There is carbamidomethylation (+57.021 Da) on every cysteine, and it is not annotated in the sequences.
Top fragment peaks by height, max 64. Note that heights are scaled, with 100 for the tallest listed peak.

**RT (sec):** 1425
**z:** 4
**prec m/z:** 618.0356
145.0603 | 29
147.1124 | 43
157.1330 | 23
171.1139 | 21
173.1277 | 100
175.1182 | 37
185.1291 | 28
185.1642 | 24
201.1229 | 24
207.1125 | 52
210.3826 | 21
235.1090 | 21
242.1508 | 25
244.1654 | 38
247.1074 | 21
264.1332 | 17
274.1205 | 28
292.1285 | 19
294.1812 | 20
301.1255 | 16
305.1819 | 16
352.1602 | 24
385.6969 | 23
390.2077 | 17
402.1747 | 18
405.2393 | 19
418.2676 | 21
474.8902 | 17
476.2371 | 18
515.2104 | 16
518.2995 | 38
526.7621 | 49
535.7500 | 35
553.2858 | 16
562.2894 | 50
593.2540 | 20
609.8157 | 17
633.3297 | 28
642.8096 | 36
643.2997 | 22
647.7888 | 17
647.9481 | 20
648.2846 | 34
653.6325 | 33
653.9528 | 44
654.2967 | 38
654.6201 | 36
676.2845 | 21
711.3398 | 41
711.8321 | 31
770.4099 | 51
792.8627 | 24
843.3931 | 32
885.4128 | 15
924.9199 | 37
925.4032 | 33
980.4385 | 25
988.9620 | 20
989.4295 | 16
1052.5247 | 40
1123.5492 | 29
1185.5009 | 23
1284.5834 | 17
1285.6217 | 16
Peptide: GSFSIQYTYHVDANDHDQSRK as its M+1 isotope - 80% or GSFSIQ(deam)YTYHVDANDHDQSRK - 5%
The 1 Da shift has two readings: isotope or deamidation.
Protein: Semenogelin-1 (SEMG1, P04279)
Species: Homo sapiens
Measured neutral mass: 2468.113 Da (M+1 peak)
Assignments (first sequence): b2 = 145.0603, y1 = 147.1124, a3 = 264.1332, b3-H2O = 274.1205, b3 = 292.1285, HVD internal = 352.1602, y6²⁺ = 385.6969, TYH internal = 402.1747, y4 = 518.2995, y9²⁺ = 535.7500, y10²⁺ = 593.2540, y5 = 633.3297, y11²⁺ = 642.8096, y12²⁺ = 711.3398, y13²⁺ = 792.8627, y14²⁺ = 843.3931, y7 = 885.4128, y15²⁺ = 924.9199, y16-NH3²⁺ = 980.4385, y16²⁺ = 988.9620, y10 = 1185.5009, y11 = 1284.5834

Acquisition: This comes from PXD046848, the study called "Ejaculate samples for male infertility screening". Species: Homo sapiens. The study compares the proteome of whole ejaculate with the proteomes of seminal plasma and spermatozoa separated from the same ejaculate. The aim is to judge whether ejaculate can serve as a simple specimen for protein markers of male fertility. Semen came from three healthy normozoospermic fertile donors; each fraction was measured by label-free shotgun proteomics with technical replicate injections. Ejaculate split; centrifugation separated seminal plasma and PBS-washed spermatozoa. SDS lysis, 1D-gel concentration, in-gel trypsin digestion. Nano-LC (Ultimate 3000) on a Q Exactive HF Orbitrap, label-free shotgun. Recorded for this sample: material: whole ejaculate; clinical group: healthy normozoospermic fertile. Digestion of the proteins employed trypsin. Which instrument? Q Exactive HF.